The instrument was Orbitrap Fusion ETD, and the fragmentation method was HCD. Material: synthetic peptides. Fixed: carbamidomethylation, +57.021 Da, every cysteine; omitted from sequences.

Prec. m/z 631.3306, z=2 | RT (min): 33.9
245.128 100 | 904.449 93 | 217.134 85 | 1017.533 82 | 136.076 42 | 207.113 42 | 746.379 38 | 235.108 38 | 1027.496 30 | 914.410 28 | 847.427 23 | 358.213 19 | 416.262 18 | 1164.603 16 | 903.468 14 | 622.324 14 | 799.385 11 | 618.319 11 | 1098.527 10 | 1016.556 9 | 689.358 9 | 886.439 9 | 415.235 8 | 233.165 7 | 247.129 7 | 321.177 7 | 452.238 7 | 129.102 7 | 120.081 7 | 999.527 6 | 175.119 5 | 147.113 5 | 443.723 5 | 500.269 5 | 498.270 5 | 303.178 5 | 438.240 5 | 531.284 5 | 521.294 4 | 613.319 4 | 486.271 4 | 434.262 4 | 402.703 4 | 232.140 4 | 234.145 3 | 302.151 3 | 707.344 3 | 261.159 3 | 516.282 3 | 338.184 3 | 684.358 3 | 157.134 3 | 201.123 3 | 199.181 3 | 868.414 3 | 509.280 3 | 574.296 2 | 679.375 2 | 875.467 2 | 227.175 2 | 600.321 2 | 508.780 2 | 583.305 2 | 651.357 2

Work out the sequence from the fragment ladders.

For precursor m/z 631.3306 and charge 2+: neutral mass 1260.647 Da.

From a start of water plus a proton (19.018), the y ions read from the C-terminal end:
y1 175.119: +156.101 = R
y2 232.140: +57.021 = G
y3 303.178: +71.038 = A
y4 416.262: +113.084 = L/I
y5 531.284: +115.022 = D
y6 618.319: +87.035 = S
y7 689.358: +71.039 = A
y8 746.379: +57.021 = G
y9 847.427: +101.048 = T
y10 904.449: +57.022 = G
y11 1017.533: +113.084 = L/I
y12 1164.603: +147.070 = F
Gap from the last y ion to MH+: 97.05 = P

b-ion ladder, read starting at the N-terminus, from a single proton (1.007):
b2 245.128: +244.121 = a mass that would fit F + P, or L/I + M
b3 358.213: +113.085 = L/I
b4 415.235: +57.022 = G
b5 516.282: +101.047 = T

The assignment is PFLGTGASDLAGR, and calculation gives its mass as 1260.646 Da. The masses do not tell L from I, so that choice is not read from the ladders.

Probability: 99%
Peak identities: {"y1": 175.119, "y2": 232.140, "y3": 303.178, "y4": 416.262, "y5": 531.284, "y6": 618.319, "y7": 689.358, "y8": 746.379, "y9": 847.427, "y10": 904.449, "y11": 1017.533, "y12": 1164.603, "b2": 245.128, "b3": 358.213, "b4": 415.235, "b5": 516.282, "y10-18": 886.439, "y10-18(2+)": 443.723, "y11-18": 999.527, "y11-18(2+)": 500.269, "y12-17(2+)": 574.296, "b5-18": 498.270, "a2": 217.134, "p-18(2+)": 622.324, "FL-28 internal": 233.165, "FL internal": 261.159, "imm. F": 120.081}